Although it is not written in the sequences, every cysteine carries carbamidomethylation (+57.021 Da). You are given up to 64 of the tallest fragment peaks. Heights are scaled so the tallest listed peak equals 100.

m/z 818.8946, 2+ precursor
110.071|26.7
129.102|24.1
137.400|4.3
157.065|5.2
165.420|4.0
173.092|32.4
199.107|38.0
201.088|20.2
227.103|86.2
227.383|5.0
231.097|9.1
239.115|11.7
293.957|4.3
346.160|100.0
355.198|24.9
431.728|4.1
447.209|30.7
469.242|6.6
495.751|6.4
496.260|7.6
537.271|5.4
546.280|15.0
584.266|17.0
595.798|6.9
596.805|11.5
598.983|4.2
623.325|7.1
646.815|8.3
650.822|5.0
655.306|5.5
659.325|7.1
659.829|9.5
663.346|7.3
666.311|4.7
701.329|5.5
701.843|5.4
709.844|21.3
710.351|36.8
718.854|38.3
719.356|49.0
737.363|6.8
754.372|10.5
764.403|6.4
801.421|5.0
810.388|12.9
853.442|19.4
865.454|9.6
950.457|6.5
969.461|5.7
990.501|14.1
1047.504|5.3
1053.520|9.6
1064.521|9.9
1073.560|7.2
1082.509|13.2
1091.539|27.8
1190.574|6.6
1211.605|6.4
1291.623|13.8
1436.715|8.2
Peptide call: AEPEKNGEVVHTPET 0.80 / another sequence or form 0.20
Neutral mass: 1635.775 Da
Annotation: {"346.160": "y3", "227.103": "int. EP", "719.356": "y13++ isotope", "718.854": "y13++", "199.107": "int. TP", "710.351": "y13-NH3++", "173.092": "a2", "447.209": "y4", "110.071": "H immonium", "355.198": "int. PEK", "709.844": "y13-H2O++", "201.088": "b2", "584.266": "y5", "1291.623": "b12", "1082.509": "y10", "810.388": "precursor-NH3++", "239.115": "int. HT", "596.805": "y11-H2O++", "1053.520": "b10", "231.097": "y2-H2O", "1436.715": "y13", "595.798": "b11++", "1190.574": "b11", "469.242": "int. PEKN", "950.457": "y9-H2O", "764.403": "y7-H2O", "655.306": "int. PEKNGE", "537.271": "b5-H2O"}

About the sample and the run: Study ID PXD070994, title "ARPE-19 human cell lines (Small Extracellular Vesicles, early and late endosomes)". The sample derives from Homo sapiens. Experimental condition: strain: ARPE-19; material: late endosomes; genotype: wild type. Peptides were produced with trypsin as the protease. MS instrument: Q Exactive HF.